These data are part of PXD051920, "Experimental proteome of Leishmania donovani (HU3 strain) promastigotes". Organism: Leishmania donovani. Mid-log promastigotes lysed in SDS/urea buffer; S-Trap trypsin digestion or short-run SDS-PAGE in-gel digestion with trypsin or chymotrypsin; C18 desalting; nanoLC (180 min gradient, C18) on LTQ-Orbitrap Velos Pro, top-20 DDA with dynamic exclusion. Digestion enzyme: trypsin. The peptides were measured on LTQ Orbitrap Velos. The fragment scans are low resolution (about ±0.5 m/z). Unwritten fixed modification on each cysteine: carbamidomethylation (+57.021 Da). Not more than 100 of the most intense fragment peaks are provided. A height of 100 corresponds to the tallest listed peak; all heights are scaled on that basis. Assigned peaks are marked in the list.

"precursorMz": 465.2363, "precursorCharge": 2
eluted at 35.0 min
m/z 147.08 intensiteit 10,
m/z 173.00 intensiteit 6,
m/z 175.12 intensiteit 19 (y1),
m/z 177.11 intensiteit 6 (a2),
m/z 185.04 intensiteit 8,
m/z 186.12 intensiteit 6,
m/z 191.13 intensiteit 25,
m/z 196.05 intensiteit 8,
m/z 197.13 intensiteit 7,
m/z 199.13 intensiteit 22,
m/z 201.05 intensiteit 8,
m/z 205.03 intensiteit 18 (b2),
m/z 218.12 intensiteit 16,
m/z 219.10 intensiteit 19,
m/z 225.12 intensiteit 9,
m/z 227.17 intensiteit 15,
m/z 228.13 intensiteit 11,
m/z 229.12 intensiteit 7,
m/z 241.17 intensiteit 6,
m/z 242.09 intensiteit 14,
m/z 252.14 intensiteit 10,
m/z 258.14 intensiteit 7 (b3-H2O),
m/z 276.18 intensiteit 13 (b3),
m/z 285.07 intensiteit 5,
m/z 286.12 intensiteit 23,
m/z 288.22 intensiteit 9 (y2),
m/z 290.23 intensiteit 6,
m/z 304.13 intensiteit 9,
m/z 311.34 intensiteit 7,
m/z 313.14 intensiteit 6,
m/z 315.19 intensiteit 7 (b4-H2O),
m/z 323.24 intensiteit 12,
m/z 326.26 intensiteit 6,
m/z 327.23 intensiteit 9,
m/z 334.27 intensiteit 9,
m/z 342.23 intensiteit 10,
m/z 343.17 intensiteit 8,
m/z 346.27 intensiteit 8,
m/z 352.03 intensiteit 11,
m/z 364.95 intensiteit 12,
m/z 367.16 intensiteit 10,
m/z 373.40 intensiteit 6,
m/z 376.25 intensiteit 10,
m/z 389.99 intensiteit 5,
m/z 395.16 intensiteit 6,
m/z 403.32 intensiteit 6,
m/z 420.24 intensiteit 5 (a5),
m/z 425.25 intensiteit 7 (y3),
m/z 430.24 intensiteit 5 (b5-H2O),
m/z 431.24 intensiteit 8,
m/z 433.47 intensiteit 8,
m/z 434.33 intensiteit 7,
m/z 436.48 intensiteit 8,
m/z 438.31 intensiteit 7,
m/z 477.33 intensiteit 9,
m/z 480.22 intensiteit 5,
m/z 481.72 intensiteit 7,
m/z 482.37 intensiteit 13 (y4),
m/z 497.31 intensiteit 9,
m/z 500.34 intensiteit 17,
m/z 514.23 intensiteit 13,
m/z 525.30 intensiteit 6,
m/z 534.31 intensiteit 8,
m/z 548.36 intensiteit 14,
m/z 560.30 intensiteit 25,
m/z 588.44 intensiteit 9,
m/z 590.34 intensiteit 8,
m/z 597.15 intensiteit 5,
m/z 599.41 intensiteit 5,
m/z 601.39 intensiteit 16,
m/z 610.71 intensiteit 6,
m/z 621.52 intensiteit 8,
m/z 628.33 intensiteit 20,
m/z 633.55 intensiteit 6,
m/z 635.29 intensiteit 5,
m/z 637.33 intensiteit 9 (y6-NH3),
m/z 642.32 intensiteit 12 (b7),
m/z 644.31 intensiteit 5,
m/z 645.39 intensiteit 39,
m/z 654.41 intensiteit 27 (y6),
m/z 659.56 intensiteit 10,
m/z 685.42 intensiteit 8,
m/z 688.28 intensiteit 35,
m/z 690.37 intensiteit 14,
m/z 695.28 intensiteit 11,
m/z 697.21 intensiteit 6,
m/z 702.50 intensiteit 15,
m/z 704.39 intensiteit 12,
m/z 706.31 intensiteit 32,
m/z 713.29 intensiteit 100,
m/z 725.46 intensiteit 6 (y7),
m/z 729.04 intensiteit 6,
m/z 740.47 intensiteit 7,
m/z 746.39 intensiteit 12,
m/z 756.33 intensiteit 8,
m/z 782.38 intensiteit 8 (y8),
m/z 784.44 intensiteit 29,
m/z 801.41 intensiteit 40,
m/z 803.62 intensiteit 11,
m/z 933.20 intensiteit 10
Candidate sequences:
- FGAGDGHLR (fairly high)
PTMs: none; Chemical formula: C40H60N14O12; Calculated mass: 928.4515 Da; Mass error: +7.0 ppm; Matched intensity: 14%; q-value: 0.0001; Observed mass: 928.458 Da; Residues the ladder does not order: G4-D5